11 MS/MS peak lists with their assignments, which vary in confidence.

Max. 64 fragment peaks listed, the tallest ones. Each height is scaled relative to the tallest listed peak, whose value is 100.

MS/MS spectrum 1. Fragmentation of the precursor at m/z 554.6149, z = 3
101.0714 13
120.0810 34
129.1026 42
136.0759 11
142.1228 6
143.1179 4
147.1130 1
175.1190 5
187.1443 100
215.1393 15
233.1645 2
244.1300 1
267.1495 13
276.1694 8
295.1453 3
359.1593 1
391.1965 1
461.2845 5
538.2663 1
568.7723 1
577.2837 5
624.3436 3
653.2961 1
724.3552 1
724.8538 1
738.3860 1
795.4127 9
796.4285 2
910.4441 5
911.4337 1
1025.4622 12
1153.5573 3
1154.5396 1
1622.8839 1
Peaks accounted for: y1 +R 175.1190, y2 +T 276.1694, y3 +K(cam) 461.2845, y4 +Y 624.3436, y5 +N 738.3860, y6 +G 795.4127, y7 +D 910.4441, y8 +D 1025.4622, y9 +K 1153.5573, y9^2+ 577.2837, y11^2+ +FF 724.3552, b2 +TI 215.1393, y9-NH3^2+ 568.7723, a2 187.1443, internal-KD 244.1300, internal-FF-CO 267.1495, internal-FF 295.1453, internal-KDD 359.1593, internal-FKD 391.1965, internal-FFKD 538.2663, immonium F 120.0810, immonium Y 136.0759, y11^2+ iso1 724.8538
Ranking:
1) TIFFKDDGNYK(cam)TR (prob. 90%)
Chemical formula: C75H112N20O23; Explained intensity: 77%; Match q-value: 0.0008; Order not fixed by the main ion series: T1-I2

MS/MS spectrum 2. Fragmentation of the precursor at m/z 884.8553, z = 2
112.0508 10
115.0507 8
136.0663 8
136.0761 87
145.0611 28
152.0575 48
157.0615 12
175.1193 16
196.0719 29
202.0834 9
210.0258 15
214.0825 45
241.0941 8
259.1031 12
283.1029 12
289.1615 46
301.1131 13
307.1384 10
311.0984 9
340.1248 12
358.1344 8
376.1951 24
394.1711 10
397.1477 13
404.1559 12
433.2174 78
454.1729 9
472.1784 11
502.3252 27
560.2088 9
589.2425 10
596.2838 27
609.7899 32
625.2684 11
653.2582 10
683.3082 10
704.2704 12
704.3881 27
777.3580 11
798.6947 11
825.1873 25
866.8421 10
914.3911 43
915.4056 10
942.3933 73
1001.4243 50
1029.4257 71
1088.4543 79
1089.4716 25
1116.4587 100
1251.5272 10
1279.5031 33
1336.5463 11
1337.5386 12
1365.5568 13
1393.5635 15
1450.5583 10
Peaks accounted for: y1 +R 175.1193, y3 +GG 289.1615, y4 +S 376.1951, y5 +G 433.2174, y6 +Y 596.2838, y7 +S 683.3082, y10 +GS(fo)S 942.3933, y11 +S 1029.4257, y12 +S 1116.4587, y13 +Y 1279.5031, y14 +G 1336.5463, y15 +G 1393.5635, b2 +GS 145.0611, b8 653.2582, b3-H2O 214.0825, b4-H2O 301.1131, b5-H2O 358.1344, b7-H2O 472.1784, internal-GG 115.0507, internal-SGG 202.0834, internal-SGGG 259.1031, immonium Y 136.0761, y14 iso1 1337.5386
Ranking:
1) GSSSGGGYSSGS(fo)SSYGSGGR (prob. 30%)
2) GSSSGGGYSSGSS(fo)SYGSGGR (prob. 30%)
3) GSSSGGGYSS(fo)GSSSYGSGGR (prob. 15%)
4) GSSSGGGYS(fo)SGSSSYGSGGR (prob. 5%)

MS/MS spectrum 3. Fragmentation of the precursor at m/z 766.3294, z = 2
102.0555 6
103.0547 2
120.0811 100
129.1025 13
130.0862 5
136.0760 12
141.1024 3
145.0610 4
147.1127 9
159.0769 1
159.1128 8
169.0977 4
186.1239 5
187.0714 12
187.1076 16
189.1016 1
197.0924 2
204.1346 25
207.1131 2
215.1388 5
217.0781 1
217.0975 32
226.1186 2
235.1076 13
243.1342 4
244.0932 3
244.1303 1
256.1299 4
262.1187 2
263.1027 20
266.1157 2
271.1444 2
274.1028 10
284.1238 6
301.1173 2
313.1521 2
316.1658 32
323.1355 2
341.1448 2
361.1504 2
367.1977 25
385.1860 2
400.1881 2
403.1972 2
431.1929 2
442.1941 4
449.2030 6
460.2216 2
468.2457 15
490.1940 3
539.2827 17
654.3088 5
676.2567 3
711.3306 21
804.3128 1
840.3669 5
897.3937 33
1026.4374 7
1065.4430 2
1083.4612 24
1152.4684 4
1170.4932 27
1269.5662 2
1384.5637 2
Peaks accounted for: y1 +K 147.1127, y2 +G 204.1346, y3 +Y 367.1977, y4 +T 468.2457, y5 +A 539.2827, y6 +D 654.3088, y7 +G 711.3306, y8 +E 840.3669, y9 +G 897.3937, y10 +E 1026.4374, y11 +G 1083.4612, y12 +S 1170.4932, y13 +V 1269.5662, b2 +FS(fo) 263.1027, b4 +VS 449.2030, y1-H2O 129.1025, y1-NH3 130.0862, y2-H2O 186.1239, y2-NH3 187.1076, y11-H2O 1065.4430, b4-H2O 431.1929, a2 235.1076, internal-SG 145.0610, internal-GE-CO 159.0769, internal-GE 187.0714, internal-VSG-H2O 226.1186, internal-GEG 244.0932, internal-VSG 244.1303, internal-SGE 274.1028, immonium E 102.0555, immonium F 120.0811, immonium Y 136.0760
Ranking:
1) FS(fo)VSGEGEGDATYGK (prob. 45%)
2) (fo)-FSVSGEGEGDATYGK (prob. 35%)
3) FSVS(fo)GEGEGDATYGK (prob. 5%)

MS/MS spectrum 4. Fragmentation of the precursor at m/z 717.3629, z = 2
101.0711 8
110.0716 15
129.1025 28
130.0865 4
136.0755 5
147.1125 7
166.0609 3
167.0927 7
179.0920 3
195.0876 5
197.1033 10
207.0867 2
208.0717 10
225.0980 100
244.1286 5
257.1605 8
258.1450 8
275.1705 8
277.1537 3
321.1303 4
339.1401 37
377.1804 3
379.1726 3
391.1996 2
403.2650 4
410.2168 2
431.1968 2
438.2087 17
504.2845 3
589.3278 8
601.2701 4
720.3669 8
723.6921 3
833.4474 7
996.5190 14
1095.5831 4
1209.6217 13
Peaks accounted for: y1 +K 147.1125, y2 +Q 275.1705, y3 +K 403.2650, y5 +AD 589.3278, y6 +M 720.3669, y7 +I 833.4474, y8 +Y 996.5190, y9 +V 1095.5831, y10 +N 1209.6217, b2 +SH 225.0980, b3 +N 339.1401, b4 +V 438.2087, b5 +Y 601.2701, y1-H2O 129.1025, y1-NH3 130.0865, y2-H2O 257.1605, y2-NH3 258.1450, b2-H2O 207.0867, b3-H2O 321.1303, a2 197.1033, internal-DK 244.1286, internal-YI 277.1537, internal-NVY 377.1804, internal-IMAD 431.1968, immonium Q 101.0711, immonium H 110.0716, immonium Y 136.0755
Ranking:
1) SHNVYIMADKQK (prob. 99%)
Chemical formula: C62H100N18O19S; Explained intensity: 89%; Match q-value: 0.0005; Order not fixed by the main ion series: S1-H2, A8-D9

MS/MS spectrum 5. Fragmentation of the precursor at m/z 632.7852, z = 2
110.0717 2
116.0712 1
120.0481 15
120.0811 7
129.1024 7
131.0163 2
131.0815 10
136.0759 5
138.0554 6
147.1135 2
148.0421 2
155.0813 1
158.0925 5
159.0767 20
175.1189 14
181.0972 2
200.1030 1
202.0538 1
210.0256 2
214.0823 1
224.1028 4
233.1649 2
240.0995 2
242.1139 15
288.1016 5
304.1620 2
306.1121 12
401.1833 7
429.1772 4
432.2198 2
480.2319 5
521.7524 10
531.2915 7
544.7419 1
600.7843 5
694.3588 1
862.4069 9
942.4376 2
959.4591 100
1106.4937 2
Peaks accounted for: y1 +R 175.1189, y2 +E 304.1620, y3 +Q 432.2198, y4 +V 531.2915, y5 +Y 694.3588, y7 +E(-h2o)G 862.4069, y8 +P 959.4591, y8^2+ 480.2319, y9 +M(ox) 1106.4937, b2 +SA 159.0767, b3 +M(ox) 306.1121, y1-NH3 158.0925, y8-NH3 942.4376, y9-H2O^2+ 544.7419, b3-CH4SO 242.1139, b3-H2O 288.1016, a2 131.0815, prec-CH4SO^2+ 600.7843, internal-PE(-h2o)GY 429.1772, immonium Y 136.0759
Ranking:
1) SAM(ox)PE(-h2o)GYVQER (prob. 85%)
Chemical formula: C53H81N15O19S; Explained intensity: 75%; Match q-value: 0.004; Order not fixed by the main ion series: S1-A2, E5-G6

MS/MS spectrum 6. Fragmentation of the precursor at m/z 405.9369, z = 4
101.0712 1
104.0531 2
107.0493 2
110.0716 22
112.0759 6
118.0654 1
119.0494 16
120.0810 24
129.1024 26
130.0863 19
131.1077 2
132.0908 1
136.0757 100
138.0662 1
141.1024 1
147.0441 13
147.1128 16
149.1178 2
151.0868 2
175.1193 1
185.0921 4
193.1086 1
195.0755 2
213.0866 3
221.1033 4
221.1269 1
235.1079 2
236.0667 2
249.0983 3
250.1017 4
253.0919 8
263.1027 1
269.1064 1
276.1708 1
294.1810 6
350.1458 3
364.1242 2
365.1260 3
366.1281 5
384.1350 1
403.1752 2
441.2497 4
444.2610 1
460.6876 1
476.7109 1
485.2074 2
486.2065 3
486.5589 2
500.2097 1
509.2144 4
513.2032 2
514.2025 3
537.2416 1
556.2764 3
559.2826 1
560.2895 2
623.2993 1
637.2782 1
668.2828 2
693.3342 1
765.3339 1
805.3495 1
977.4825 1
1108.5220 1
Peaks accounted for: y1 +K 147.1128, y2 +F 294.1810, y3 +F 441.2497, y3^2+ 221.1269, y4 +D 556.2764, y5 +H 693.3342, y7 +K(fo)Q 977.4825, y8 +M 1108.5220, y9^2+ +H 623.2993, y11^3+ +PD 486.5589, b4 513.2032, y1-H2O 129.1024, y1-NH3 130.0863, y2-H2O 276.1708, internal-PD-CO 185.0921, internal-PD 213.0866, internal-DF-CO 235.1079, internal-DH 253.0919, internal-DF 263.1027, internal-HM 269.1064, internal-PDH 350.1458, internal-DHM 384.1350, internal-K(fo)QHD 537.2416, internal-PDHMK(fo) 637.2782, internal-PDHMK(fo)Q 765.3339, immonium Q 101.0712, immonium M 104.0531, immonium H 110.0716, immonium F 120.0810, immonium Y 136.0757
Ranking:
1) YPDHMK(fo)QHDFFK (prob. 85%)
Chemical formula: C75H101N19O20S; Explained intensity: 73%; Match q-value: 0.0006; Order not fixed by the main ion series: P2-D3, K6-Q7

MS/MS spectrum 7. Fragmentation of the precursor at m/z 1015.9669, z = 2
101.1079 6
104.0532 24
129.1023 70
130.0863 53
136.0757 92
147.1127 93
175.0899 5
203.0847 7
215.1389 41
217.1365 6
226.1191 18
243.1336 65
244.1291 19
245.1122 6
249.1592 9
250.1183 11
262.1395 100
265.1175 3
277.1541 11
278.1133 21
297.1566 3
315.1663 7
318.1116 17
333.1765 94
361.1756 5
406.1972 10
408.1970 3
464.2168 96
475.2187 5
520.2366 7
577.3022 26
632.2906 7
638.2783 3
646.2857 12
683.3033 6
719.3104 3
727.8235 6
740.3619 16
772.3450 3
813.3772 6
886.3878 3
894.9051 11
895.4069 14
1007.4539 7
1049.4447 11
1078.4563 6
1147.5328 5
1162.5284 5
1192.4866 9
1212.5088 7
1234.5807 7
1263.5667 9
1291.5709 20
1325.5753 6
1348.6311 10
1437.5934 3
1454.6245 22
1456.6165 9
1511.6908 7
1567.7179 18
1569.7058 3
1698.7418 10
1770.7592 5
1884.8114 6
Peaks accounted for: y1 +K 147.1127, y2 +D 262.1395, y3 +A 333.1765, y4 +M 464.2168, y5 +I 577.3022, y6 +Y 740.3619, y10 1234.5807, y11 +N 1348.6311, y12 +Y 1511.6908, y13^2+ +N 813.3772, y14^2+ +Y 894.9051, b2 +LE 243.1336, b3 +Y 406.1972, b4 +N 520.2366, b5 +Y 683.3033, b8 +NSH(cam) 1078.4563, b9 +N 1192.4866, b10 +V 1291.5709, b10^2+ 646.2857, b11 +Y 1454.6245, b11^2+ 727.8235, b12 +I 1567.7179, b13 +M 1698.7418, b15 +AD 1884.8114, y1-H2O 129.1023, y1-NH3 130.0863, y2-H2O 244.1291, y2-NH3 245.1122, y3-H2O 315.1663, y14-NH3^2+ 886.3878, b11-NH3 1437.5934, b11-NH3^2+ 719.3104, a2 215.1389, a10 1263.5667, prec-NH3^2+ 1007.4539, internal-MA-CO 175.0899, internal-MA 203.0847, internal-YI-CO 249.1592, internal-YN-CO 250.1183, internal-YI 277.1541, internal-YN 278.1133, internal-MAD 318.1116, internal-H(cam)NV 408.1970, immonium K 101.1079, immonium M 104.0532, immonium Y 136.0757, y14^2+ iso1 895.4069
Ranking:
1) LEYNYNSH(cam)NVYIMADK (prob. 75%)

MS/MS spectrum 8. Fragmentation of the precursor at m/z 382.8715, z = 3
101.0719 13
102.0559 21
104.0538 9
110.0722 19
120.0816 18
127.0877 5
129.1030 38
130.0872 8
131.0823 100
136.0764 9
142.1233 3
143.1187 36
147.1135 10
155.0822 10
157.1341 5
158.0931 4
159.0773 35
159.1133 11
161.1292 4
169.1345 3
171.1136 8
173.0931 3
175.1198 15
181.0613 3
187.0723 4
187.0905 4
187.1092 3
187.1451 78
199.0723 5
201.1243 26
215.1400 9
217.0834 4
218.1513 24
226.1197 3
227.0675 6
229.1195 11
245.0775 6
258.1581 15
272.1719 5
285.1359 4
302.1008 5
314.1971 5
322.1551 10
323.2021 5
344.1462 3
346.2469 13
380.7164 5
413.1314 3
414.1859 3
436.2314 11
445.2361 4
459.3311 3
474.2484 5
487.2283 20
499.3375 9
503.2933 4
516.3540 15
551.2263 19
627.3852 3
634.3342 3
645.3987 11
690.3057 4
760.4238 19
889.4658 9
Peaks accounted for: y1 +K 147.1135, y3 +K(me)G 346.2469, y4 +L 459.3311, y5 +G 516.3540, y6 +E 645.3987, y6^2+ 323.2021, y7 +D 760.4238, y7^2+ 380.7164, y8 +E 889.4658, y8^2+ 445.2361, b2 +SA 159.0773, y1-H2O 129.1030, y1-NH3 130.0872, y2-NH3 187.1092, y6-H2O 627.3852, y6-H2O^2+ 314.1971, y8-H2O^2+ 436.2314, a2 131.0823, internal-DEG 302.1008, internal-VED 344.1462, immonium E 102.0559
Ranking:
1) SAVEDEGLK(me)GK (prob. 35%)
2) SAVEDEGLKGK(me) (prob. 5%)

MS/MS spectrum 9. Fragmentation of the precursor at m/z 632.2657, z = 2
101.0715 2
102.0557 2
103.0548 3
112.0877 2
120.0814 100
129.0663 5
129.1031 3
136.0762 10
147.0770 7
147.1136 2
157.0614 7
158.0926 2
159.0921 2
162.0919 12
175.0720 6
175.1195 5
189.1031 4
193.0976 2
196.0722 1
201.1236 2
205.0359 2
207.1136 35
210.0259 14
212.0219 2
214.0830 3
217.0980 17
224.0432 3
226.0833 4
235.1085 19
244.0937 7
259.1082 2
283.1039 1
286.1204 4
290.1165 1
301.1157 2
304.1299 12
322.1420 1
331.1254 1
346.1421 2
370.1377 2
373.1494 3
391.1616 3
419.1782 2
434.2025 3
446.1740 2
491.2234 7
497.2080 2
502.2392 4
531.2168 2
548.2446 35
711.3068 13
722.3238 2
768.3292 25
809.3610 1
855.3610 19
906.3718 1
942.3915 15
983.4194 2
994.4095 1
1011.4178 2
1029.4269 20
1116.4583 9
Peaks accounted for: y1 +R 175.1195, y4 +GSS(fo) 434.2025, y5 +G 491.2234, y6 +G 548.2446, y7 +Y 711.3068, y8 +G 768.3292, y9 +S 855.3610, y10 +S 942.3915, y11 +S 1029.4269, y12 +S 1116.4583, b2 +FS 235.1085, b3 +S 322.1420, y1-NH3 158.0926, y6-NH3 531.2168, y9-H2O^2+ 419.1782, y11-H2O 1011.4178, b2-H2O 217.0980, b3-H2O 304.1299, b4-H2O 391.1616, a2 207.1136, internal-SS-CO 147.0770, internal-SS-H2O 157.0614, internal-SS 175.0720, immonium R-NH3 112.0877, immonium F 120.0814, immonium Y 136.0762
Ranking:
1) FSSSSGYGGGSS(fo)R (prob. 45%)
2) FSSSSGYGGGS(fo)SR (prob. 45%)

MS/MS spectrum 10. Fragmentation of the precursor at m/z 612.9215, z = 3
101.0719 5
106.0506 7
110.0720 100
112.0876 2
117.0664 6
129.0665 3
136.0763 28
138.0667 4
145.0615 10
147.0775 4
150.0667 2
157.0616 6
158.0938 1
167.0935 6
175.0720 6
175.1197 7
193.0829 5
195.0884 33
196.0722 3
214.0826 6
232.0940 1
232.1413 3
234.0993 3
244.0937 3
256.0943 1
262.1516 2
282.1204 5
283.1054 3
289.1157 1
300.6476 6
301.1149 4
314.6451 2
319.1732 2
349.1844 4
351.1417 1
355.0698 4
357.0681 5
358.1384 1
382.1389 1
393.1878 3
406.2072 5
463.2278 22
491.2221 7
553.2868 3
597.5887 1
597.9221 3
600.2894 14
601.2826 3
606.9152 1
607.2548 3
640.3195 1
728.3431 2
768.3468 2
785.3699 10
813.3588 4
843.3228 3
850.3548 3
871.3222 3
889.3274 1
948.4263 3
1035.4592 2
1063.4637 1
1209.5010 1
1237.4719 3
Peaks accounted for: y1 +R 175.1197, y2 +S 262.1516, y3 +G 319.1732, y4 +S 406.2072, y5 +G 463.2278, y6 +H 600.2894, y6^2+ 300.6476, y7 +Q 728.3431, y8 +G 785.3699, y8^2+ 393.1878, y9 +Y 948.4263, y10 +S 1035.4592, y18^2+ 850.3548, b2 +HG 195.0884, b3 +S 282.1204, b8^2+ 358.1384, b10 +SS 889.3274, b13 +YGQ 1237.4719, y1-NH3 158.0938, y8-NH3 768.3468, b4-H2O 351.1417, b10-H2O 871.3222, a2 167.0935, prec-H2O^3+ 606.9152, prec-NH3^3+ 607.2548, internal-GS-CO 117.0664, internal-GS 145.0615, internal-SS-CO 147.0775, internal-SS-H2O 157.0616, internal-SS 175.0720, internal-GSS-H2O 214.0826, internal-GSS 232.0940, internal-GSGS 289.1157, immonium Q 101.0719, immonium H 110.0720, immonium R-NH3 112.0876, immonium Y 136.0763
Ranking:
1) HGSSSGS(fo)SSSYGQHGSGSR (prob. 20%)
2) HGSSSGSS(fo)SSYGQHGSGSR (prob. 20%)
3) HGSSS(fo)GSSSSYGQHGSGSR (prob. 20%)
4) HGSSSGSSSS(fo)YGQHGSGSR (prob. 10%)

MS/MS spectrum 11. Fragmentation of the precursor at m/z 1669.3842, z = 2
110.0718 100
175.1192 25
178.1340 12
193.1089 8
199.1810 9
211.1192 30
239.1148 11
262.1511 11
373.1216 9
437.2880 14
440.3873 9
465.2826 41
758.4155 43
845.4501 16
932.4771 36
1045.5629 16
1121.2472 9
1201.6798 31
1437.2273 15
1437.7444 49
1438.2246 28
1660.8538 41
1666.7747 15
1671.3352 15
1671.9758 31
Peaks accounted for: y1 +R 175.1192, y2 +S 262.1511, y7 758.4155, y8 +S 845.4501, y9 +S 932.4771, y10 +L 1045.5629, y11 +K(me2) 1201.6798, y15 1671.9758, y26^2+ 1437.2273, b4 465.2826, b15 1666.7747, a2 199.1810, a4 437.2880, prec-NH3^2+ 1660.8538, internal-TH-CO 211.1192, internal-TH 239.1148, immonium H 110.0718
Ranking:
1) IITHPNFNGNTLDNDIMLIK(me2)LSSPATLNSR (prob. 40%)

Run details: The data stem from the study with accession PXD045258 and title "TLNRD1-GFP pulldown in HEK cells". Sample from Homo sapiens. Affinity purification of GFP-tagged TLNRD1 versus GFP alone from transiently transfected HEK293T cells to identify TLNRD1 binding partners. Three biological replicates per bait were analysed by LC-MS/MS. Sample conditions: strain: HEK293T; material: cell lysate; genotype: transient expression of GFP; treatment: GFP bait (control); medium: DMEM with 10% fetal bovine serum; extract: GFP-Trap pulldown. Digestion protease: trypsin. Which instrument and fragmentation? Orbitrap Fusion Lumos and HCD.